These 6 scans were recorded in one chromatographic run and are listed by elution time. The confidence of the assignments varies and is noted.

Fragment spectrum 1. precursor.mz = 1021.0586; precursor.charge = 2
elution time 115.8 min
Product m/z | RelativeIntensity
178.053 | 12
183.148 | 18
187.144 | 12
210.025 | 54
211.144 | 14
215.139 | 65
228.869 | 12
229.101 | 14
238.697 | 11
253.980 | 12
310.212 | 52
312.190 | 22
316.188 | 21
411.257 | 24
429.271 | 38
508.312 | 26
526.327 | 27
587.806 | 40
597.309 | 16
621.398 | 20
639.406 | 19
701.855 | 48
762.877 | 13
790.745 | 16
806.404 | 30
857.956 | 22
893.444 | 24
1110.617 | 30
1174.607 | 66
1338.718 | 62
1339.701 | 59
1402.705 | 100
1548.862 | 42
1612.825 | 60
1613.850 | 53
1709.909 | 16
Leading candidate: LTITPIPMPALSPTM[+15.9949]EKGK
Certainty: 0.90
Precursor error: +1.3 ppm | Bond coverage: 8 of 18 | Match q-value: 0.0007 | Observed mass: 2040.103 Da | Order not shown by the fragments: L1-T2, I3-T4, P7-M8, P9-L11, P13-E16, K17-K19
Interpreted peaks: y7 806.404 | y8 +S 893.444 | y11 +PAL 1174.607 | y11^2 587.806 | y13 +PM 1402.705 | y13^2 701.855 | y15 +PI 1612.825 | b2 +LT 215.139 | b4 +IT 429.271 | b5 +P 526.327 | b6 +I 639.406 | b16 1709.909 | y11-CH4SO 1110.617 | b3-H2O 310.212 | b4-H2O 411.257 | b5-H2O 508.312 | b6-H2O 621.398 | a2 187.144 | internal PI-CO 183.148 | internal PI 211.144 | internal PM 229.101 | internal ITP 312.190 | internal TIT 316.188 | internal PMPALS 597.309

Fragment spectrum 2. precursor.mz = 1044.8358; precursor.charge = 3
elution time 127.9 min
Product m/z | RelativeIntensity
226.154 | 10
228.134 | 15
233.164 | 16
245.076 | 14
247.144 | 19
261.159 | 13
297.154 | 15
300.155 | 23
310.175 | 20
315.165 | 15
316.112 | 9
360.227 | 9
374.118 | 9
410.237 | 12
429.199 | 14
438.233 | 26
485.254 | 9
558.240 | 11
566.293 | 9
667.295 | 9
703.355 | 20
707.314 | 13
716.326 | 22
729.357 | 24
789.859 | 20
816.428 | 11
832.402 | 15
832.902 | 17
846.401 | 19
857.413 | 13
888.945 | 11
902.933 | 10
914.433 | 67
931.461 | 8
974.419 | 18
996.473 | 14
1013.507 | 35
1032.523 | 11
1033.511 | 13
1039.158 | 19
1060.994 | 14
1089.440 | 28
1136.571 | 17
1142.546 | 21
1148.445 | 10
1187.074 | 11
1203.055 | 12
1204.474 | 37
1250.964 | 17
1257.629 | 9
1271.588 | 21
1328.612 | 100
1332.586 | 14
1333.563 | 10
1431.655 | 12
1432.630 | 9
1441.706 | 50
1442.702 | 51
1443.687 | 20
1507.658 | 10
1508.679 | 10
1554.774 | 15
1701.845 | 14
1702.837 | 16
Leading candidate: ALDEEMERDN[+0.9840]KVFILGEEVGQYQGAYK
Certainty: 0.98
Precursor error: +3.1 ppm | Bond coverage: 20 of 26 | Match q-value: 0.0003 | Observed mass: 3131.486 Da | Order not shown by the fragments: A1-D3, M6-R8, G24-A25, Y26-K27
Interpreted peaks: y2 +YK 310.175 | y4 +GA 438.233 | y5 +Q 566.293 | y6 +Y 729.357 | y7 +Q 857.413 | y8 +G 914.433 | y9 +V 1013.507 | y10 +E 1142.546 | y11 +E 1271.588 | y12 +G 1328.612 | y13 +L 1441.706 | y14 +I 1554.774 | y15 +F 1701.845 | b3 +ALD 300.155 | b4 +E 429.199 | b5 +E 558.240 | b8 +MER 974.419 | b9 +D 1089.440 | b10 +N[+0.9840] 1204.474 | b11 +K 1332.586 | b12 +V 1431.655 | b12^2 716.326 | b13^2 +F 789.859 | b14^2 +I 846.401 | b15^2 +L 902.933 | b16^2 +G 931.461 | y9-NH3 996.473 | b12-H2O^2 707.314 | p-NH3^3 1039.158 | internal FI-CO 233.164 | internal DE 245.076 | internal VF 247.144 | internal FI 261.159 | internal GEE 316.112 | internal VFI 360.227 | internal DEE 374.118 | y13 M+1 1442.702 | y15 M+1 1702.837

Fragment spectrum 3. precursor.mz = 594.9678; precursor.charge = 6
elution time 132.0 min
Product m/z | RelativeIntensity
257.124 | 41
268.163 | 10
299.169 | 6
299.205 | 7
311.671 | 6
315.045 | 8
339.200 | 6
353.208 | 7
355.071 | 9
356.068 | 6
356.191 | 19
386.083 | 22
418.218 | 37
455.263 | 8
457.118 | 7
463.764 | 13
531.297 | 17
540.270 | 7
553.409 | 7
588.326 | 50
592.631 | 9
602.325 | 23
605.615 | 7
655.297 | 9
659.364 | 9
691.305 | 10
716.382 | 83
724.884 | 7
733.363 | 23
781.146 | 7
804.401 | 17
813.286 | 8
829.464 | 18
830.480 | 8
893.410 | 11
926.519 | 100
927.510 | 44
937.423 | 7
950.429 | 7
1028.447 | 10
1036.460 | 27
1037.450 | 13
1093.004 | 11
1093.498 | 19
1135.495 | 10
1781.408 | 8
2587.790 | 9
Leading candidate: GKGGSMHMYSVKNNFFGGN[+0.9840]GIVGAQVPIGAGLGWR
Certainty: 0.85
Precursor error: +2.2 ppm | Bond coverage: 13 of 34 | Observed mass: 3563.763 Da | Order not shown by the fragments: G1-H7, M8-V11, K12-F16, N19-G20, V22-V26, G33-R35
Interpreted peaks: y3 +GWR 418.218 | y4 +L 531.297 | y5 +G 588.326 | y6 +A 659.364 | y7 +G 716.382 | y8 +I 829.464 | y9 +P 926.519 | y9^2 463.764 | b7 655.297 | b11 1135.495 | b16^2 893.410 | b18^2 +GG 950.429 | b20^2 +N[+0.9840]G 1036.460 | b20^3 691.305 | b21^2 +I 1093.004 | internal GAQ 257.124 | internal PIG 268.163 | internal AQV 299.169 | internal PIGA 339.200 | internal VGAQ 356.191 | b21^2 M+1 1093.498

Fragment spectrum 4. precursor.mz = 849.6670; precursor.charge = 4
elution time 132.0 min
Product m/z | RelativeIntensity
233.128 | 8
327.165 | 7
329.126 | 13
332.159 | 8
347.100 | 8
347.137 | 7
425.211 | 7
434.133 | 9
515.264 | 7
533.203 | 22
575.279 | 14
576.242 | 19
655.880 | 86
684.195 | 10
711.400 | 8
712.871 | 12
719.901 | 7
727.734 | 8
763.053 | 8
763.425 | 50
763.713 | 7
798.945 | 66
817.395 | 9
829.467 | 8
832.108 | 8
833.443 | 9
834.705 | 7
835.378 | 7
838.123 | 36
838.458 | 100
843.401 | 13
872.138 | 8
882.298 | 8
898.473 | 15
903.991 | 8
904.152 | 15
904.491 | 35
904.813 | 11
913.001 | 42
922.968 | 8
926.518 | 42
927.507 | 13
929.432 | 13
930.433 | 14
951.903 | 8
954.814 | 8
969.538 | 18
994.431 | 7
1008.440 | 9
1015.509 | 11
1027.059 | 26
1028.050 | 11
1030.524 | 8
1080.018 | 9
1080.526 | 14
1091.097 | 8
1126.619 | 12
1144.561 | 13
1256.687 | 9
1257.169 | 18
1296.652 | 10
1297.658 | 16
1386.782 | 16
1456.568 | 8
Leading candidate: GGSMHM[+15.9949]YSVKNNFFGGN[+0.9840]GIVGAQVPIGAGLGWR
Certainty: 0.25
Alternative assignments: GGSM[+15.9949]HMYSVKNNFFGGN[+0.9840]GIVGAQVPIGAGLGWR, probability 0.10
Too few site-determining ions to place the modification firmly.
Observed mass: 3394.639 Da
Interpreted peaks (first sequence): y8 829.467 | y9 +P 926.518 | b18^2 951.903 | b19^2 +I 1008.440

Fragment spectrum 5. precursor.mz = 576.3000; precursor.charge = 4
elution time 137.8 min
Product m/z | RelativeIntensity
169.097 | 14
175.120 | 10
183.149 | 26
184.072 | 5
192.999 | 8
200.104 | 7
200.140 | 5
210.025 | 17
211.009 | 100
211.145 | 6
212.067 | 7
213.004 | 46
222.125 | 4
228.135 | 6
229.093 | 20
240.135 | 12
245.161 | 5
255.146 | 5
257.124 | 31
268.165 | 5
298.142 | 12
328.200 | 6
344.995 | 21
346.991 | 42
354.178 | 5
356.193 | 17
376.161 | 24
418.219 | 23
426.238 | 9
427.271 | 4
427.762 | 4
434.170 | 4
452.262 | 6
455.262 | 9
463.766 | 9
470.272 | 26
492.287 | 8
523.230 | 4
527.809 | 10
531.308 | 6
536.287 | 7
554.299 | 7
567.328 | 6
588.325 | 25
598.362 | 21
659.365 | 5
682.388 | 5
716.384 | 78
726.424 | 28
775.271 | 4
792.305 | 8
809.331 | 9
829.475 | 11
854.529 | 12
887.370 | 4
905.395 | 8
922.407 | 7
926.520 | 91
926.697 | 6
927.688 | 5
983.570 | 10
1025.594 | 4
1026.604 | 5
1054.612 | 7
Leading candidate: NNFFGGN[+0.9840]GIVGAQVPIGAGLGWR
Certainty: 0.90
Precursor error: +2.4 ppm | Bond coverage: 14 of 22 | Observed mass: 2301.171 Da | Order not shown by the fragments: G5-G8, V10-Q13, G21-W22
Interpreted peaks: y1 +R 175.120 | y3 +GW 418.219 | y4 +L 531.308 | y5 +G 588.325 | y6 +A 659.365 | y7 +G 716.384 | y8 +I 829.475 | y9 +P 926.520 | y9^2 463.766 | y10 +V 1025.594 | b2 +NN 229.093 | b3 +F 376.161 | b4 +F 523.230 | b8 809.331 | b9 +I 922.407 | y14-NH3^2 682.388 | b2-NH3 212.067 | b8-NH3 792.305 | b9-NH3 905.395 | internal VGA 228.135 | internal GAQ 257.124 | internal PIG 268.165 | internal VGAQ 356.193

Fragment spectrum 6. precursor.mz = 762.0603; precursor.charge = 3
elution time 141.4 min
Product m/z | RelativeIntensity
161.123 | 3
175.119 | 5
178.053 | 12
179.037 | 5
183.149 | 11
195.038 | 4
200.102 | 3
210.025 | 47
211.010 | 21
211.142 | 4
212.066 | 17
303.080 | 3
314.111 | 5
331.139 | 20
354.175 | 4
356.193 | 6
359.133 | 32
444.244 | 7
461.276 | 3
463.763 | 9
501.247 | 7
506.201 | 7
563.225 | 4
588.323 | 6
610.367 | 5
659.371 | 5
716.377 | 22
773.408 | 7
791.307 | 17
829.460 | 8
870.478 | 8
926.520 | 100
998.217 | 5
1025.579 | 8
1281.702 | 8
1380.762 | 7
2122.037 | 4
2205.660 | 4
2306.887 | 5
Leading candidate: N[-17.0265]NFFGGNGIVGAQVPIGAGLGWR
Certainty: 0.35
Alternative assignments: NN[-17.0265]FFGGNGIVGAQVPIGAGLGWR, probability 0.35
Too few site-determining ions to place the modification firmly.
Observed mass: 2283.159 Da
Interpreted peaks (first sequence): y1 +R 175.119 | y5 588.323 | y6 +A 659.371 | y7 +G 716.377 | y8 +I 829.460 | y9 +P 926.520 | y9^2 463.763 | y10 +V 1025.579 | y13 +GAQ 1281.702 | y14 +V 1380.762 | b2 +N[-17.0265]N 212.066 | b3 +F 359.133 | b4 +F 506.201 | b5 +G 563.225 | b8 +GNG 791.307 | b2-NH3 195.038 | a3 331.139 | internal PI-CO 183.149 | internal AQ 200.102 | internal PI 211.142 | internal VGAQ 356.193

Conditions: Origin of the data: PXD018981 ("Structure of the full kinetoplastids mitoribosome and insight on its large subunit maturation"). Organisms in this study: Leishmania tarentolae and Trypanosoma cruzi cruzi. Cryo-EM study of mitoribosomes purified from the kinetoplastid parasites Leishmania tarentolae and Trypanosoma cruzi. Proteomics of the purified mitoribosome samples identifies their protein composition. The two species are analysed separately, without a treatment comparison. Peptides were produced with trypsin as the protease. The data come from Q Exactive.